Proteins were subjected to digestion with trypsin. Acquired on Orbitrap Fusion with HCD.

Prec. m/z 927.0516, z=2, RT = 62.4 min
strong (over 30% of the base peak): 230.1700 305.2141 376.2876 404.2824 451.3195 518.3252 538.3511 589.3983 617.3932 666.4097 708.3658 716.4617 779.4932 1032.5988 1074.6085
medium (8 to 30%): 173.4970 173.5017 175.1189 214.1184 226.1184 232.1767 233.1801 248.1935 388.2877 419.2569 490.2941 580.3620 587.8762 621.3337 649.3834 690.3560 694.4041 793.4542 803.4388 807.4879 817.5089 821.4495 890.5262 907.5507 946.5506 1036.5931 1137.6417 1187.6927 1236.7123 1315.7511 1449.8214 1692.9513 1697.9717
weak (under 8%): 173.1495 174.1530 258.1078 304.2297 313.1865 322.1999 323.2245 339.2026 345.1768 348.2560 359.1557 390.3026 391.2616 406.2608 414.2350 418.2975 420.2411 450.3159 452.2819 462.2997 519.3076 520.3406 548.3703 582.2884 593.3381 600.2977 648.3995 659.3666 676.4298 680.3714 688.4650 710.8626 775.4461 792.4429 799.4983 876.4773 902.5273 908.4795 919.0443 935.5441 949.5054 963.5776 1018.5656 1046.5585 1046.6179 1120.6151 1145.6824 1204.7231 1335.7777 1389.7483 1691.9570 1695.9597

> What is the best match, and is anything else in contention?
[TMTpro]-VNVVTEQLQSK[TMTpro]
Estimated confidence: 0.99

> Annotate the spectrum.
451.3195: y1, 538.3511: y2, 666.4097: y3, 779.4932: y4, 907.5507: y5, 1036.5931: y6, 1137.6417: y7, 1236.7123: y8, 1335.7777: y9, 1449.8214: y10, 404.2824: b1, 518.3252: b2, 617.3932: b3, 716.4617: b4, 817.5089: b5, 946.5506: b6, 1074.6085: b7, 1187.6927: b8, 1315.7511: b9, 520.3406: y2-H2O, 648.3995: y3-H2O, 649.3834: y3-NH3, 890.5262: y5-NH3, 1120.6151: y7-NH3, 799.4983: b5-H2O, 376.2876: a1, 589.3983: a3, 688.4650: a4, 1046.6179: a7, 214.1184: internal-NV, 258.1078: internal-EQ, 313.1865: internal-NVV, 359.1557: internal-TEQ, 414.2350: internal-NVVT, 305.2141: whole tag
Likely also present: [TMTpro]-NAMSLPQLNEK[TMTpro], 2+, precursor 927.03. Ions: 490.2941: b2, 580.3620: y2, 621.3337: b3, 694.4041: y3, 708.3658: b4, 807.4879: y4, 821.4495: b5, 935.5441: y5, 1032.5988: y6, 1046.5585: b7, 1145.6824: y7